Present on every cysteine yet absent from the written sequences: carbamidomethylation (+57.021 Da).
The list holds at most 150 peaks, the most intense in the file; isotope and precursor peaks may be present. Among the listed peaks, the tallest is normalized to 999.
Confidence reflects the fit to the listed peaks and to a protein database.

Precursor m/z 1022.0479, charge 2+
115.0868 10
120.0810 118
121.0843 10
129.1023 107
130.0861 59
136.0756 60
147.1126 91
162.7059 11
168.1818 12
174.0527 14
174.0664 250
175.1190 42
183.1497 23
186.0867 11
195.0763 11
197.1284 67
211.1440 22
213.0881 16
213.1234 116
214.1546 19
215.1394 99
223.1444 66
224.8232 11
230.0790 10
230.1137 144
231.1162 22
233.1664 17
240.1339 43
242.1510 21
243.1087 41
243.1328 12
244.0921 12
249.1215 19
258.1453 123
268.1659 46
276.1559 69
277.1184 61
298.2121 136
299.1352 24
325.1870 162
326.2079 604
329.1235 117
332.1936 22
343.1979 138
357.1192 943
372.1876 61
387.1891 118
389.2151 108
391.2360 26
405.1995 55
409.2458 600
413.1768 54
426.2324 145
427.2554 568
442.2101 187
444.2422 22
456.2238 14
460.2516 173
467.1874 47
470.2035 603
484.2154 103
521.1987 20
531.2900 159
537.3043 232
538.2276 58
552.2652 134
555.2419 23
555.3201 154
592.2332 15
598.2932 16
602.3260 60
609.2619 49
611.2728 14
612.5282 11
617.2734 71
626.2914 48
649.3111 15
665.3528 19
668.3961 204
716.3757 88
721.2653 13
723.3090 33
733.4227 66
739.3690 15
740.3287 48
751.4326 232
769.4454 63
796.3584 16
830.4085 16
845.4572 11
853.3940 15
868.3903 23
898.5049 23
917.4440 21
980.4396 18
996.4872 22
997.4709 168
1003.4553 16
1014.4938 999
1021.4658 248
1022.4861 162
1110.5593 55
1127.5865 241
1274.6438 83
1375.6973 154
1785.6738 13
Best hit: (+27.99)-IALTQLTFLPSNNAAANQK
How sure: fairly confident, 90%
Modified residues: formylation on the N-terminus
Chemical formula: C90H147N25O29
Calculated mass: 2042.0797 Da
Share of listed intensity explained: 62%
Backbone bonds with an ion: 16 of 18
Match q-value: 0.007
Precursor neutral mass: 2042.081 Da
Residues whose order the peaks leave open: I1-A2, N17-Q18
Matched peaks: 1014.4938 y10, 326.2079 b3, 409.2458 b4-H2O, 427.2554 b4, 1127.5865 y11, 537.3043 b5-H2O, 751.4326 b7-H2O, 668.3961 b6, 460.2516 y4, 997.4709 y10-NH3, 325.1870 internal LTQ-H2O, 531.2900 y5, 1375.6973 y13, 555.3201 b5, 230.1137 internal TQ, 343.1979 internal LTQ, 298.2121 a3, 258.1453 y2-NH3, 120.0810 Imm-F, 213.1234 b2, 389.2151 y3, 129.1023 y1-H2O, 484.2154 internal PSNNA, 215.1394 internal LT, 147.1126 y1, 716.3757 y7, 1274.6438 y12, 197.1284 internal LT-H2O, 769.4454 b7, 372.1876 y3-NH3, 602.3260 y6, 130.0861 y1-NH3, 1110.5593 y11-NH3, 413.1768 internal PSNN, 243.1087 internal NQ, 299.1352 internal PSN, 183.1497 internal LP-CO, 898.5049 b8-H2O, 231.1162 internal TQ iso1, 211.1440 internal LP, 444.2422 internal TQLT, 996.4872 y10-H2O, 242.1510 internal QL, 917.4440 y9, 249.1215 internal TF, 214.1546 internal QL-CO, 830.4085 y8, 186.0867 internal NA, 121.0843 Imm-F iso1

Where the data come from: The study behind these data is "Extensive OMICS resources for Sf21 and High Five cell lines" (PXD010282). Species listed for the study: Spodoptera frugiperda and Trichoplusia ni. The sample: strain: Sf21; material: cells; extract: tryptic peptides, high pH reversed-phase prefractionated; method: MaxQuant Andromeda peak list, HCD FTMS. Proteins were digested with trypsin. Charge deconvolution was applied to those fragments whose charge was readable.